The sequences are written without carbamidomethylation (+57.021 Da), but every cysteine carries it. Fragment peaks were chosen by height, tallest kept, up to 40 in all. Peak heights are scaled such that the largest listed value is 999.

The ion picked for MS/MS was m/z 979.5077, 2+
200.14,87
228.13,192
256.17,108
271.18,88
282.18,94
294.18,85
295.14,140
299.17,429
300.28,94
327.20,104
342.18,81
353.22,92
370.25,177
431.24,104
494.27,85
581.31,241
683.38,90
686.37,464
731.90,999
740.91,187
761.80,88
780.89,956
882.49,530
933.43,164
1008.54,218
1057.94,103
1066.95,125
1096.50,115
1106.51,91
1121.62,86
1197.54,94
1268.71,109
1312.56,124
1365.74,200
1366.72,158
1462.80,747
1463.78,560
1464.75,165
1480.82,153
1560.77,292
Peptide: VGVAAPPFLGS[Phospho]PVPFGGFR[Label:13C(6)]
How sure: high, 99%
Alternative assignments: nothing close
PTMs: phosphorylation on S11 and a heavy SILAC label on R19
Chemical formula: C85[13C]6H135N22O24P
Monoisotopic mass: 1956.9958 Da
Error: +2.6 ppm
Organism: Homo sapiens
Order not shown by the fragments: V1-V3, P6-L9, G10-S11, P12-V13, P14-R19
Identified fragments:
228.13 → internal GVA
256.17 → b3
294.18 → internal PVP
299.17 → internal GVAA
327.20 → b4
342.18 → internal PPF
683.38 → y13-H3PO4++
686.37 → y6
731.90 → y14-H3PO4++
780.89 → y14++
882.49 → y8
1008.54 → y10-H3PO4
1106.51 → y10
1121.62 → y11-H3PO4
1365.74 → y13-H3PO4
1462.80 → y14-H3PO4
1560.77 → y14

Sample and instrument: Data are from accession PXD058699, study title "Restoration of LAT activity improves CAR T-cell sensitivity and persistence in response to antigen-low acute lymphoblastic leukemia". Species of origin: Homo sapiens. Sample conditions: strain: Jurkat (CD22BBz CAR clone) co-incubated with NALM6; material: cells; time: 15 min co-incubation; extract: phosphopeptides (TiO2 and Fe-NTA enrichment); fraction: high pH fraction 5. Proteins were subjected to digestion with trypsin. These are HCD spectra acquired on Q Exactive HF-X.